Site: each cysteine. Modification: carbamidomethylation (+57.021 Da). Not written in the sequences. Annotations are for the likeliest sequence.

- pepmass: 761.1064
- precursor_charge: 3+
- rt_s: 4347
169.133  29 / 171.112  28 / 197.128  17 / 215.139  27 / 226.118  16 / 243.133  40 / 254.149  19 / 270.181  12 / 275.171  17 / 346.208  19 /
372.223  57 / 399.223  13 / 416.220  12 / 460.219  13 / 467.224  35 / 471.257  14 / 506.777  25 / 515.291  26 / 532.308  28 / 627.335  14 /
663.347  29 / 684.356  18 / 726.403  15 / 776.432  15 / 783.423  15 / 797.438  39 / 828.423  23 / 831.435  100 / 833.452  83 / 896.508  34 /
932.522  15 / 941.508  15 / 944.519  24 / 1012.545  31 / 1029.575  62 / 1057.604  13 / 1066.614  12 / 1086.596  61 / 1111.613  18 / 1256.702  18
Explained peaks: {"831.435": "y7", "372.223": "y3", "1012.545": "b11", "663.347": "b8-H2O", "171.112": "b2", "944.519": "y8", "828.423": "b9", "1111.613": "b12", "275.171": "y2", "941.508": "b10", "1057.604": "y9", "460.219": "int. PTNF", "416.220": "y7^2"}
First choice: VAGGEPVAFLAVLLLPTNFPQK (0.90)
PTMs: none
Error: +4.0 ppm
Share of listed intensity explained: 34%
Backbone bonds with an ion: 10 of 21
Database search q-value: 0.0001
Protein's organism: Coprothermobacter proteolyticus
Neutral mass: 2280.297 Da

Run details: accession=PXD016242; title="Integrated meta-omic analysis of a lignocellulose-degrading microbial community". Experimental condition: organism: SEM1b microbial consortium (Ruminiclostridium thermocellum, Coprothermobacter proteolyticus, Methanothermobacter thermautotrophicus and others); material: cells from culture; medium: spruce cellulose medium; time: 13 h. The enzyme used for digestion was trypsin. Instrument: Q Exactive, HCD.